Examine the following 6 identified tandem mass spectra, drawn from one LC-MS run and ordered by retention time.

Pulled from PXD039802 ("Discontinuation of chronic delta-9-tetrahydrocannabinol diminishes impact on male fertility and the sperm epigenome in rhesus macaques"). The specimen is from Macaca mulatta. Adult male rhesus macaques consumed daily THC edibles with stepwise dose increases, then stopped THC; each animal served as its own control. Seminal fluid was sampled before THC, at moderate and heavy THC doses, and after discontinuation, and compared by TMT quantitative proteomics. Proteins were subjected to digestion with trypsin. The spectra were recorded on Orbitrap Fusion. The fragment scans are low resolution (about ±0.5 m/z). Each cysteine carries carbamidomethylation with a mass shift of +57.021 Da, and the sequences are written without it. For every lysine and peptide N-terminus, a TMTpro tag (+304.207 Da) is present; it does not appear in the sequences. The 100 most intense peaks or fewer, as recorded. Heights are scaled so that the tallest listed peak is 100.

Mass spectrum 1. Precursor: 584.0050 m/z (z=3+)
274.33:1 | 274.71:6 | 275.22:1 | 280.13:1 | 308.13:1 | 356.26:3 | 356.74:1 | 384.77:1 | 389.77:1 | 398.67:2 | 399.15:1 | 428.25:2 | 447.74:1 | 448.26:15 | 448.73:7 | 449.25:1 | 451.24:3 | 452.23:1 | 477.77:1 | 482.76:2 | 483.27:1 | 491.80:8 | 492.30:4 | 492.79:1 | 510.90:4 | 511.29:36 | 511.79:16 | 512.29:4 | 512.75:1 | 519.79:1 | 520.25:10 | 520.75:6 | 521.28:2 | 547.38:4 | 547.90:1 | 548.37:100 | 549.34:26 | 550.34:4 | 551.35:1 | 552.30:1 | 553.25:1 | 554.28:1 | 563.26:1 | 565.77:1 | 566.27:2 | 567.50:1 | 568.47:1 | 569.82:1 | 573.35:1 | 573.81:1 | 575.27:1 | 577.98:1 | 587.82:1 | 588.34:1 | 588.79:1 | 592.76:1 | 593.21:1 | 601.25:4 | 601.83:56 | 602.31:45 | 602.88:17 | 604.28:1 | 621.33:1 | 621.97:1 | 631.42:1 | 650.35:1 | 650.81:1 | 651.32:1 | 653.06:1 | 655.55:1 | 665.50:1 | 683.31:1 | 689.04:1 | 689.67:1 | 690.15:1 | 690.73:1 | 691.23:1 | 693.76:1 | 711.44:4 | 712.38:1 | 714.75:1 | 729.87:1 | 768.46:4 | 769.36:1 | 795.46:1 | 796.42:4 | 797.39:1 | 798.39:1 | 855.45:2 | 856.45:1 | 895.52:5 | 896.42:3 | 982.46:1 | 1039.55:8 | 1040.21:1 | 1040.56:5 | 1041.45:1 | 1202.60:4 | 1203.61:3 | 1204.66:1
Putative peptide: GGYTLVSGYPK
ID confidence: 0.99
Peak identities: y2++ = 274.71, y3++ = 356.26, b6++ = 448.26, y1 = 451.24, y1 M+1 = 452.23, b7++ = 491.80, b8-H2O++ = 511.29, b8++ = 520.25, y2 = 548.37, y2 M+1 = 549.34, b9++ = 601.83, y3 = 711.44, y3 M+1 = 712.38, y4 = 768.46, y4 M+1 = 769.36, b5 = 796.42, b5 M+1 = 797.39, b6 = 895.52, b6 M+1 = 896.42, b8 = 1039.55, b9 = 1202.60, b9 M+1 = 1203.61

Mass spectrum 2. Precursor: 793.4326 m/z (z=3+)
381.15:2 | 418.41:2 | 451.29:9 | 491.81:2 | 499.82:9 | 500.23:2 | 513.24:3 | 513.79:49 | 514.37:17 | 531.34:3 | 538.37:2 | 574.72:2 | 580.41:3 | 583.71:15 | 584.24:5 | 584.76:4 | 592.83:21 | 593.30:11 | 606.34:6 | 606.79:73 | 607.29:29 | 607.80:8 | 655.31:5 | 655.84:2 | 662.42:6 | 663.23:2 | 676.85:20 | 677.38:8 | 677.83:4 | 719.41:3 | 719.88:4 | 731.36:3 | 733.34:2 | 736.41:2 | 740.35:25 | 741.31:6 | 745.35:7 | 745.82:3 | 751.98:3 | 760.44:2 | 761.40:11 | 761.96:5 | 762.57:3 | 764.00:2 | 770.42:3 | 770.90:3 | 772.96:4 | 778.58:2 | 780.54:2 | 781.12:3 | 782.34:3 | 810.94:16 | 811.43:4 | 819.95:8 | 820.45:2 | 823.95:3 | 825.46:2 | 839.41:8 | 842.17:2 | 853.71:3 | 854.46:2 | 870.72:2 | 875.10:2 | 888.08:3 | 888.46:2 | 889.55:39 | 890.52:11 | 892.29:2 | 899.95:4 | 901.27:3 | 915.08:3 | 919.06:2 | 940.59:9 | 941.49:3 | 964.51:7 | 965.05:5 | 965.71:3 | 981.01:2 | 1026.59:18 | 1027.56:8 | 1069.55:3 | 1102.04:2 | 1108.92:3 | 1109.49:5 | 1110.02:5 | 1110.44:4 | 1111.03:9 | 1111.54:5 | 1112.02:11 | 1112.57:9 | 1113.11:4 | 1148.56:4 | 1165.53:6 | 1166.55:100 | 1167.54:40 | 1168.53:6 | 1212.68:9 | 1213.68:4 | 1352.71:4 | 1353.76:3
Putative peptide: LIMVQHWPETVCEK
ID confidence: 0.99
From protein: Ribonuclease T2 (RNASET2, F7ASF6)
Protein positions: 37-50
Organism: Macaca mulatta
Peak identities: y1 = 451.29, b6++ = 513.79, b2 = 531.34, y2 = 580.41, y7++ = 583.71, b7++ = 606.79, b8++ = 655.31, b3 = 662.42, b3 M+1 = 663.23, y8++ = 676.85, b9++ = 719.88, y3 = 740.35, y3 M+1 = 741.31, y9++ = 745.35, b4 or b10-H2O++ = 761.40, b10++ = 770.42, b11-H2O++ = 810.94, b11++ = 819.95, y4 = 839.41, b5 = 889.55, b5 M+1 = 890.52, b12++ = 899.95, y5 = 940.59, y5 M+1 = 941.49, b13++ = 964.51, y13++ = 981.01, b6 = 1026.59, b6 M+1 = 1027.56, y6 = 1069.55, y7 = 1166.55, y7 M+1 = 1167.54, b7 = 1212.68, b7 M+1 = 1213.68, y8 = 1352.71, y8 M+1 = 1353.76

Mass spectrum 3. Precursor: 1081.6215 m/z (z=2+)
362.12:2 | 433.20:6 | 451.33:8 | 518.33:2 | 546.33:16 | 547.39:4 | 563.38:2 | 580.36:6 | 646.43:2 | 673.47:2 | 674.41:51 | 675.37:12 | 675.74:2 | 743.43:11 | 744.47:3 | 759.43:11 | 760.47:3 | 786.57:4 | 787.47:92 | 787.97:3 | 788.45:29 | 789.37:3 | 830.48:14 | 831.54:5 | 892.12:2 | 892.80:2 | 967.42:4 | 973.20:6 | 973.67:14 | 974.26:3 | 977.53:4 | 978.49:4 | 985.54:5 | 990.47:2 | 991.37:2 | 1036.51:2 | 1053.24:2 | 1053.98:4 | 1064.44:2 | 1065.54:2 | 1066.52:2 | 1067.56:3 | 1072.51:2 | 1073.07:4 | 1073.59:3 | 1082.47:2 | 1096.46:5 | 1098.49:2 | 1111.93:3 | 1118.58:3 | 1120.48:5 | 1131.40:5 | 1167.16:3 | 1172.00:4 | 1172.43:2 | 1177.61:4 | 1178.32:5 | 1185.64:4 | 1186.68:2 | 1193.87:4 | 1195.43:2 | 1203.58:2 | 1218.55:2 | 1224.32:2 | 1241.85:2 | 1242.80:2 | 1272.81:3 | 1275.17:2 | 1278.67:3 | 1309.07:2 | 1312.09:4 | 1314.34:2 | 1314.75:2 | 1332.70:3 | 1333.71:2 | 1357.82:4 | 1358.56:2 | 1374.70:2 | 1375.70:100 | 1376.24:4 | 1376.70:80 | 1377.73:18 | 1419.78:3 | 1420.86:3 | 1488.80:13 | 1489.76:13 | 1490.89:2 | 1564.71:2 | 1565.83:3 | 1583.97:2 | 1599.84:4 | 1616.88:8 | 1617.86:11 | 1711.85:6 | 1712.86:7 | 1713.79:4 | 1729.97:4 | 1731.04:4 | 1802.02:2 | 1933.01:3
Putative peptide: GAIQIPTVTFSYEK
ID confidence: 0.99
Peak identities: b1 = 362.12, y1 = 451.33, a3 = 518.33, b3 = 546.33, b3 M+1 = 547.39, y2 = 580.36, a4 = 646.43, b4 = 674.41, b4 M+1 = 675.37, y3 = 743.43, y3 M+1 = 744.47, a5 = 759.43, b5 = 787.47, y4 = 830.48, y4 M+1 = 831.54, y5 = 977.53, b7 = 985.54, b8-NH3 = 1067.56, y7 = 1177.61, b9 = 1185.64, b9 M+1 = 1186.68, y8 = 1278.67, b10-H2O = 1314.75, b10 = 1332.70, b10 M+1 = 1333.71, y9 = 1375.70, b11 = 1419.78, b11 M+1 = 1420.86, y10 = 1488.80, y10 M+1 = 1489.76, b12-NH3 = 1565.83, y11-NH3 = 1599.84, y11 = 1616.88, y12-NH3 = 1712.86, y12-NH3 M+1 = 1713.79, y12 = 1729.97, y12 M+1 = 1731.04

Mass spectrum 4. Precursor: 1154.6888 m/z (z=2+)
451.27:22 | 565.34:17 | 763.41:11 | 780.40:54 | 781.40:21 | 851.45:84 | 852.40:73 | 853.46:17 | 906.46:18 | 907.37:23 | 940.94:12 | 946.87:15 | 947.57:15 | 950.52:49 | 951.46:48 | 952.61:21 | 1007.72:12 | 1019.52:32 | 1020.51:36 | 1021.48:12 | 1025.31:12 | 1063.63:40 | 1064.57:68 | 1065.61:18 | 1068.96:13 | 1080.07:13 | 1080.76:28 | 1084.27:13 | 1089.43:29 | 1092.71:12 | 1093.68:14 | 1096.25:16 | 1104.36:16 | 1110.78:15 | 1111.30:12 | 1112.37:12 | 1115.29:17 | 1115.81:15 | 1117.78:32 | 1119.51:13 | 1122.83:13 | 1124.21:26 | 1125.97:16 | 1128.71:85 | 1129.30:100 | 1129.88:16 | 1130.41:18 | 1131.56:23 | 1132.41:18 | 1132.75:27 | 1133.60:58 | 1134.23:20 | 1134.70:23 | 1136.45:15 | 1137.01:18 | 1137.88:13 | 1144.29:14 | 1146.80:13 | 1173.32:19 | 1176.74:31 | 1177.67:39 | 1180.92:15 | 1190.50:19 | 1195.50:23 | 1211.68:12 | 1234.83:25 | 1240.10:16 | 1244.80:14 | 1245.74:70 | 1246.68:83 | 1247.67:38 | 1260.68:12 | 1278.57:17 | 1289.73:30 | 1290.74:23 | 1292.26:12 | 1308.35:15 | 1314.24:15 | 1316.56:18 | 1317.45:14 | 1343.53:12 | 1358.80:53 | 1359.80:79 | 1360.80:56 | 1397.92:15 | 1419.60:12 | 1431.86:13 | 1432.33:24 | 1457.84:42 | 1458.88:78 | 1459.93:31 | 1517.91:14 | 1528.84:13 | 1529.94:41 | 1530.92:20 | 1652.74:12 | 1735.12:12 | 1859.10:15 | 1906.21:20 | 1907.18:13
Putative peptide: VTASENLLLLVASQNK
ID confidence: 0.99
Peak identities: y1 = 451.27, y2 = 565.34, y4-NH3 = 763.41, y4 = 780.40, y4 M+1 = 781.40, y5 = 851.45, b6 = 906.46, y6 = 950.52, b7 = 1019.52, y7 = 1063.63, b8 = 1132.75, y8 = 1176.74, b9 = 1245.74, y9 = 1289.73, y9 M+1 = 1290.74, b10 = 1358.80, b11 = 1457.84, b12 = 1528.84

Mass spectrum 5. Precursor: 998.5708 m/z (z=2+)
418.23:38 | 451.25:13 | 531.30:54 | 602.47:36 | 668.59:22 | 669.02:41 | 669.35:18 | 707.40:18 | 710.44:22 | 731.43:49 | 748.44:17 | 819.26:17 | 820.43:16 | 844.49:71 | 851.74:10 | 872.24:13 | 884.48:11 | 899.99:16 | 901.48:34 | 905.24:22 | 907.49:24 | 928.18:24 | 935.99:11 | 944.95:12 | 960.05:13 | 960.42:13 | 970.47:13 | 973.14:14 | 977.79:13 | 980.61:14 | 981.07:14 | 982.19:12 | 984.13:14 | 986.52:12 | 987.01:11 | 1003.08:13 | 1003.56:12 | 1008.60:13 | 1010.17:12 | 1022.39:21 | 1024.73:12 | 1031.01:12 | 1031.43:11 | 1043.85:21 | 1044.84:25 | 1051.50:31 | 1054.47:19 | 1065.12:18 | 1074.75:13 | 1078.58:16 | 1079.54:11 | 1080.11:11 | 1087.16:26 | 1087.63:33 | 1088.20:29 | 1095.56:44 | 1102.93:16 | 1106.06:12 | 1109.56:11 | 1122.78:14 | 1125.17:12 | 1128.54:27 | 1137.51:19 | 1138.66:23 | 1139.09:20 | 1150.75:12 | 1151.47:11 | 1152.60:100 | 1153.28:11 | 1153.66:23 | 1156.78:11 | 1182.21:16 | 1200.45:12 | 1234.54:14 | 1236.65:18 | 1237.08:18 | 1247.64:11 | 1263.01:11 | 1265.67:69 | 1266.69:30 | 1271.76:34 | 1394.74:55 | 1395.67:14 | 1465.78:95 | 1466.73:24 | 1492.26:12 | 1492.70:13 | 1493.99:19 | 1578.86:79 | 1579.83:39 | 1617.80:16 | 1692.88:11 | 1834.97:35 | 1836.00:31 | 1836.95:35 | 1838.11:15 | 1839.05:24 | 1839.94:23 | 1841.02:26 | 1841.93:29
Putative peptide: LIAELGSTSITNLGFR
ID confidence: 0.99
Peak identities: b1 = 418.23, b2 = 531.30, b3 = 602.47, y6 = 707.40, b4 = 731.43, y7 = 820.43, b5 = 844.49, b6 = 901.48, y8 = 907.49, b7-H2O = 970.47, y9 = 1008.60, y10-NH3 = 1078.58, y10-NH3 M+1 = 1079.54, y10 = 1095.56, y11 = 1152.60, y12-H2O = 1247.64, y12 = 1265.67, y12 M+1 = 1266.69, b10-H2O = 1271.76, y13 = 1394.74, y13 M+1 = 1395.67, y14 = 1465.78, y14 M+1 = 1466.73, y15 = 1578.86, y15 M+1 = 1579.83, b13 = 1617.80

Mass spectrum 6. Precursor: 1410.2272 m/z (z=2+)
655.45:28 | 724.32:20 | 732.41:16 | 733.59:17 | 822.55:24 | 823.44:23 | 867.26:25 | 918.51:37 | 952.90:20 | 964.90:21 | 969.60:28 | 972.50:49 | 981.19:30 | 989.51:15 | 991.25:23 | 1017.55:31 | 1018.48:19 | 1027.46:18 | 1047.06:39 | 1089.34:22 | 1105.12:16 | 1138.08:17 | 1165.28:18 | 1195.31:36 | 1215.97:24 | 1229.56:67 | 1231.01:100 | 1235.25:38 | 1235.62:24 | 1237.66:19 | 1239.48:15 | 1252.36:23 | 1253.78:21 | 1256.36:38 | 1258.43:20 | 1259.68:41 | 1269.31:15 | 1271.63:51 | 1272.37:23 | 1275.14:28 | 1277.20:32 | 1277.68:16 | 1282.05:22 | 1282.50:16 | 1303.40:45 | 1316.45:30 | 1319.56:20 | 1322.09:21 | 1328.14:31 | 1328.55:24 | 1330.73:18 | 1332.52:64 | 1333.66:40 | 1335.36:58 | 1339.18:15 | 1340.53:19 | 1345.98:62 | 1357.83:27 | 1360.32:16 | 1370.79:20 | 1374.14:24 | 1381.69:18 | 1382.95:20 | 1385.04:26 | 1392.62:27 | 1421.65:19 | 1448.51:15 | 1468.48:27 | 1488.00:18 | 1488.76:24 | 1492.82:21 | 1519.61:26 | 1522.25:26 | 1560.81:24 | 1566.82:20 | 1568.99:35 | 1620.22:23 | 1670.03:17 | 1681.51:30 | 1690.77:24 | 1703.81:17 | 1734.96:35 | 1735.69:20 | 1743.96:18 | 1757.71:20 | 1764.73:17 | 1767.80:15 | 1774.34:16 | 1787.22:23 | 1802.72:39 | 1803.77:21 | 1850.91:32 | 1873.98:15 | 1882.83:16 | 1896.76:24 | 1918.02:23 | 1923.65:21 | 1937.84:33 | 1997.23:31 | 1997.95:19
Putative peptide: LQADWVLEIDTFLSQTPYGYR
ID confidence: 0.90
From protein: Glutaminyl-peptide cyclotransferase (QPCT, G7N9U7)
Protein positions: 98-118
Organism: Macaca mulatta
Peak identities: y5 = 655.45, y12++ = 724.32, b4 = 732.41, b5 = 918.51, a6 = 989.51, b6 = 1017.55, b6 M+1 = 1018.48, b8 = 1259.68, y11 = 1332.52, y11 M+1 = 1333.66, y13 = 1560.81, y15 = 1802.72, y15 M+1 = 1803.77, b14-H2O = 1918.02